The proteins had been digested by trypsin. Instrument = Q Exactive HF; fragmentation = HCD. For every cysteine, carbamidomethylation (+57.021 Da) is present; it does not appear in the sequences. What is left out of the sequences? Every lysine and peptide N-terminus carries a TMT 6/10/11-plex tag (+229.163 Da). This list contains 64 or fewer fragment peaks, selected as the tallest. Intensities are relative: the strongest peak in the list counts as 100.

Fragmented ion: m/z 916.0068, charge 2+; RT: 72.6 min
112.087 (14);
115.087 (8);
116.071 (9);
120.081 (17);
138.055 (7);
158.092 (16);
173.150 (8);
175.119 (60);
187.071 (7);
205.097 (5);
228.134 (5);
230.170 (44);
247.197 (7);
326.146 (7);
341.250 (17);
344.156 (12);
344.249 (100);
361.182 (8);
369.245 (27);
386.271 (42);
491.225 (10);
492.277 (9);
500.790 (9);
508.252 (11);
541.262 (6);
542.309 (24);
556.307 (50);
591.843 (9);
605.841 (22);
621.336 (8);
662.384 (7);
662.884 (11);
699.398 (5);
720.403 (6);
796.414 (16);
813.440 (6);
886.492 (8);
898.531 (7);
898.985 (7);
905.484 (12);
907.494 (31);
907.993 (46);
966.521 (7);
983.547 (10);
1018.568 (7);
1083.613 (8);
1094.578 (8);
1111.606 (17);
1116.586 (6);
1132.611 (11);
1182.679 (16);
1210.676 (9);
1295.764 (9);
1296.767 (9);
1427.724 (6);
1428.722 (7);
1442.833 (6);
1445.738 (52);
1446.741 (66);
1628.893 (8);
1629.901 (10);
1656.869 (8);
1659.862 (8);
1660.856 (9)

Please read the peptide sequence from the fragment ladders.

Precursor: m/z 916.0068; charge: 2+; neutral mass: 1829.999 Da.

With water plus a proton (19.018) as the starting point, the y ladder from the C-terminus reads:
y1 175.119: +156.101 = R
y(n) 361.182: +186.063 = tentatively W, or A + D, or E + G, order unknown
y(n) 508.252: +147.070 = F
y(n) 621.336: +113.084 = L/I
y(n) 720.403: +99.067 = V
y(n) 905.484: +185.081 = tentatively A + N, or G + Q, order unknown
y(n) 1018.568: +113.084 = L/I
y(n) 1132.611: +114.043 = N
y(n) 1445.738: +313.127 = a gap, left open
Step from the final y ion to the whole peptide (MH+): 385.27 = R with the terminal +229.16

The b-ion series, read from the N-terminus, with a start of 1.007 (one proton):
b1 386.271: +385.264 = R with the terminal +229.16
b(n) 699.398: +313.127 = a gap, left open
b(n) 813.440: +114.042 = N
b(n) 983.547: +170.107 = tentatively A + V, or G + L/I, order unknown
b(n) 1111.606: +128.059 = Q
b(n) 1210.676: +99.070 = V

Given the precursor mass, the b ion at 983.547 and the y ion at 905.484 break bonds that are 57.02 apart: G

Sequence with mass gaps: R[gap 313.127]NLGQVLF[gap 186.063]R. Leu and Ile weigh the same, so both are written L.

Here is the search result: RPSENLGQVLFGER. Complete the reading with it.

313.127: PSE, 313.127 by calculation
186.063: GE, 186.064 by calculation
The whole peptide comes to 1829.995 Da, against 1829.999 measured.

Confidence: 0.99
Peaks accounted for: y13+i 1446.741, y1 175.119, y13 1445.738, b8^2 556.307, parent-NH3^2+i 907.993, whole tag 230.170, b1 386.271, parent-NH3^2 907.494, b9^2 605.841, imm. F 120.081, b8 1111.606, y1-NH3 158.092, a9 1182.679, b5-NH3 796.414, imm. R-NH3 112.087, y3-NH3 344.156, y8 905.484, y10 1132.611, y4 508.252, b7 983.547, y4-NH3 491.225, b7^2 492.277, b9 1210.676, b8-NH3 1094.578, y3 361.182, a8 1083.613, y5 621.336, y9 1018.568, y13-NH3 1428.722, b7-NH3 966.521, b10^2 662.384, GE internal 187.071, y13-H2O 1427.724, b5 813.440, y6 720.403, PSENL internal 541.262, b4 699.398, FG internal 205.097, NL internal 228.134